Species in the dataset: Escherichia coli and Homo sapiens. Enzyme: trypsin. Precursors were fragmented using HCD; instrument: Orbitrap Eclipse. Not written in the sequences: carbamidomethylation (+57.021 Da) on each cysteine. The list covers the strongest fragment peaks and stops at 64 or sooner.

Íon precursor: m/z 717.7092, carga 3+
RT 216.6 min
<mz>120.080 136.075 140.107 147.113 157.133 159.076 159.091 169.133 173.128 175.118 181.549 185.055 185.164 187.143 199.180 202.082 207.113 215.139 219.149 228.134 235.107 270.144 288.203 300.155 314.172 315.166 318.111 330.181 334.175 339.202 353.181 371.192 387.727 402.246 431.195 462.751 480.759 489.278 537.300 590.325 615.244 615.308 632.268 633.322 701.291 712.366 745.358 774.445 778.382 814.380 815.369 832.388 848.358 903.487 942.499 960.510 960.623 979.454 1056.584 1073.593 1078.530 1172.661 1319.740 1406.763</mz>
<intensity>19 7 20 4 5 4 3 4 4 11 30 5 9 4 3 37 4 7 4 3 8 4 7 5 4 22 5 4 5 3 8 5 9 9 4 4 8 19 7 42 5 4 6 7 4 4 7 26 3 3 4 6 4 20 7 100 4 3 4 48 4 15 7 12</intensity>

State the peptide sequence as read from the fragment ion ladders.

Charge 3+ and m/z 717.7092 put the neutral mass of the precursor at 2150.106 Da.

y series, C-terminal residue first, counted from water plus a proton (19.018):
y1 175.118: +156.100 = R
y2 288.203: +113.085 = L/I
y3 402.246: +114.043 = N
y4 489.278: +87.032 = S
y5 590.325: +101.047 = T
y? 774.445: +184.120 = a gap that could be A + L/I
y? 903.487: +129.042 = E
y? 960.510: +57.023 = G
y? 1073.593: +113.083 = L/I
y? 1172.661: +99.068 = V
y? 1319.740: +147.079 = F
y? 1406.763: +87.023 = S
What remains between the final y ion and the whole peptide (MH+)? 744.35 = a gap (residues unknown)

b ladder, read from the N-terminal end, beginning with a proton (1.007):
b2 202.082: +201.075 = a gap that could be N + S
b3 315.166: +113.084 = L/I
b? 632.268: +317.102 = a gap that could be M + W
b? 745.358: +113.090 = L/I
b? 832.388: +87.030 = S
b? 979.454: +147.066 = F
b? 1078.530: +99.076 = V

Result: [gap 201.075]L[gap 317.102]LSFVLGE[gap 184.120]TSNLR, incomplete where a mass is shown. L is written for L/I.

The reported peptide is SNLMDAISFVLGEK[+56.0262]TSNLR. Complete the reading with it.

- SN: calculated 201.075, observed 201.075
- MDA: calculated 317.105, observed 317.102
- K[+56.0262]: calculated 184.121, observed 184.120
Calculated mass 2150.104 Da; observed 2150.106 Da.

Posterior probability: 0.90
Marked peaks: y_1 175.12, y_2 288.20, y_3 402.25, y_4 489.28, y_5 590.33, y_6 774.45, y_6²⁺ 387.73, y_7 903.49, y_8 960.51, y_8²⁺ 480.76, y_9 1073.59, y_9²⁺ 537.30, y_10 1172.66, y_11 1319.74, y_12 1406.76, b_2 202.08, b_3 315.17, b_6 632.27, b_7 745.36, b_8 832.39, b_9 979.45, b_10 1078.53, y_8-H2O 942.50, b_2-NH3 185.06, b_6-NH3 615.24, b_8-H2O 814.38, int SF-CO 207.11, int NL 228.13, int SF 235.11, int DAI 300.16, int EK[+56.0262] 314.17, int MDA 318.11, int SFV 334.18, int GEK[+56.0262]-H2O 353.18, int GEK[+56.0262] 371.19, int LMDA 431.20, immonium F 120.08